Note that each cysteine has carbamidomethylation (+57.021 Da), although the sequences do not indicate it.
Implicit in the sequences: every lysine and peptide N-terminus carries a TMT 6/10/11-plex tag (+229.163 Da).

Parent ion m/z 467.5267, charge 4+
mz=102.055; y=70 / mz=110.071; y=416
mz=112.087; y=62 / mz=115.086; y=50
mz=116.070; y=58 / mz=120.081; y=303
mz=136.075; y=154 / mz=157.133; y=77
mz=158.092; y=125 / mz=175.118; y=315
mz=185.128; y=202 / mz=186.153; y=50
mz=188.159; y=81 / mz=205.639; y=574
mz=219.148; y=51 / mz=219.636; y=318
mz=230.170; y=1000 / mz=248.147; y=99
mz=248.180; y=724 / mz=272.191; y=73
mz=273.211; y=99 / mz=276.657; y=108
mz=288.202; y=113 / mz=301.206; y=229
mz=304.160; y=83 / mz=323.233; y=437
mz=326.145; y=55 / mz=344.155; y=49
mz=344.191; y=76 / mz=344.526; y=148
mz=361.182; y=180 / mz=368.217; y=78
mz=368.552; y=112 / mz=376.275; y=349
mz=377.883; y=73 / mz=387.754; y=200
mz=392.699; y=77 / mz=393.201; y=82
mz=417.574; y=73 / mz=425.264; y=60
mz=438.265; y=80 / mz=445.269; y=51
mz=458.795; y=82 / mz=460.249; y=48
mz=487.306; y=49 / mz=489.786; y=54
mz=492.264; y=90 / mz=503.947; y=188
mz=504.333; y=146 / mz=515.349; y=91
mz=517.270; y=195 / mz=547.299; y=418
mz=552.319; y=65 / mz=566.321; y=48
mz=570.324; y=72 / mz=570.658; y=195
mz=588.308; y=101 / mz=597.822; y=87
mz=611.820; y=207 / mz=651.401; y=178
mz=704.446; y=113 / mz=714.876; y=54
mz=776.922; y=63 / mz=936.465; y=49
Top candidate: FDKEDEIRK (0.99)
Formula: C75[13C]12H142N17[15N]3O24; Calculated monoisotopic mass: 1866.0819 Da; Precursor mass error: -2.3 ppm; Intensity explained: 33%; Bonds covered: 6 of 8; Source protein: Stalled ribosome sensor GCN1 (Gcn1, E9PVA8)
Assignments: immonium E 102.055, immonium R-NH3 112.087, immonium F 120.081, cleaved tag 230.170, y3^2+ 323.233, y1 376.275, y4^2+ 387.754, b3^2+ 425.264, y5^2+ 445.269, b4^2+ 489.786, b2 492.264, y2-NH3 515.349, b5^2+ 547.299, b6^2+ 611.820

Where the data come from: The sample material stems from Mus musculus. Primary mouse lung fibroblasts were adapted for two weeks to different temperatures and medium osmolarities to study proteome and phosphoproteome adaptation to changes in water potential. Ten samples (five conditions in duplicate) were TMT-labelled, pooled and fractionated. Conditions of this sample: material: primary lung fibroblasts; tmt channels: control, hypoosmotic, hyperosmotic, low temperature, high temperature (duplicates) mixed in one run. Proteolysis was carried out with trypsin. Instrument: Q Exactive; fragmentation: HCD.